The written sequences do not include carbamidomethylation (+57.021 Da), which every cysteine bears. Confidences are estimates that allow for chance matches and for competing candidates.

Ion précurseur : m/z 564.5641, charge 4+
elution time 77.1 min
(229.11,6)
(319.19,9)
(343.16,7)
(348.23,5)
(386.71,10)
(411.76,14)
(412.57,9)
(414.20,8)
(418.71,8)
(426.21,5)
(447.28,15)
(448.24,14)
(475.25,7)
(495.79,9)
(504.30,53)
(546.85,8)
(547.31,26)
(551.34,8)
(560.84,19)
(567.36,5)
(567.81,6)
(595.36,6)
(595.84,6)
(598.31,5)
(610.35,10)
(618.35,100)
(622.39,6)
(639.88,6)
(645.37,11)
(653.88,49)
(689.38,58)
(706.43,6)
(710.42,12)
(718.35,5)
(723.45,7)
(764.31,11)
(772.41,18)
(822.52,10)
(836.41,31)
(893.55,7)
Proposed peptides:
- KVRPELVANLDALM(ox)AAVETAK [99%]
Modified residues: oxidation on M14 | Chemical formula: C98H171N27O31S | Calculated mass: 2254.2355 Da | Mass error: -3.6 ppm | Cleavages seen: 12 of 20 | Protein: Phage particle protein (gp48, A9J7E5) | Protein positions: 56-76 | Precursor neutral mass: 2254.227 Da
Matched peaks: 319.19 y3 | 448.24 y4 | 547.31 y5 | 689.38 y7 | 836.41 y8 | 418.71 y8^2 | 475.25 y9^2 | 723.45 b6 | 822.52 b7 | 411.76 b7^2 | 893.55 b8 | 447.28 b8^2 | 504.30 b9^2 | 560.84 b10^2 | 412.57 b11^3 | 653.88 b12^2 | 710.42 b13^2 | 772.41 y8-CH4SO | 386.71 y8-CH4SO^2 | 706.43 b6-NH3 | 495.79 b9-NH3^2 | 645.37 b12-NH3^2 | 343.16 internal NLD | 414.20 internal ANLD

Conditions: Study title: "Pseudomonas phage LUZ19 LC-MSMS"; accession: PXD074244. Derived from Pseudomonas phage LUZ19. Enzyme: trypsin. Acquired on impact II.